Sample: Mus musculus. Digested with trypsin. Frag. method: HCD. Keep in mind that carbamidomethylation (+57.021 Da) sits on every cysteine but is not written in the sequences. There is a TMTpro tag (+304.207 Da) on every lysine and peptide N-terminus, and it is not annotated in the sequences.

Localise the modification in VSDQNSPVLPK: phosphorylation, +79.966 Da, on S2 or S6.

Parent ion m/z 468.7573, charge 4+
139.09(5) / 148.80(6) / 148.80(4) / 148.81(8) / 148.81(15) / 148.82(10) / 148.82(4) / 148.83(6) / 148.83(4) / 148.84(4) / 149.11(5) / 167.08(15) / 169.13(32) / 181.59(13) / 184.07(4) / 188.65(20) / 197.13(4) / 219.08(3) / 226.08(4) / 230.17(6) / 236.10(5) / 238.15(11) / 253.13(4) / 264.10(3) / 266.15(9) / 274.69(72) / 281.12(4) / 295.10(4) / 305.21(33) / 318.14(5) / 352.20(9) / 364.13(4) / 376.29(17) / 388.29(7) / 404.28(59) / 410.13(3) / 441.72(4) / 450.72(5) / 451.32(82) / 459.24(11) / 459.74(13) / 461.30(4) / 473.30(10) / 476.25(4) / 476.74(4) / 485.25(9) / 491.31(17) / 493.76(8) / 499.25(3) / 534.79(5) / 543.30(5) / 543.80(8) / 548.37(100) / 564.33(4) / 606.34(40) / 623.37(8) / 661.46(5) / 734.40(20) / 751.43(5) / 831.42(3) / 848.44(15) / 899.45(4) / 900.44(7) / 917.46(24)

The modified residue is S6: VSDQNS[+79.9663]PVLPK. The ions b2 at 491.31, b3 at 606.34 and b4 at 734.40 fit S6 and not S2.

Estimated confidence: 99%
Marked peaks: y1 451.32; y2 548.37; y2++ 274.69; y3 661.46; b1 404.28; b2 491.31; b3 606.34; b4 734.40; b5 848.44; b2-H2O 473.30; b5-NH3 831.42; b6-H3PO4 917.46; a1 376.29; internal PV-CO 169.13; internal PV 197.13; internal S[+79.9663]PV 364.13; cleaved tag 305.21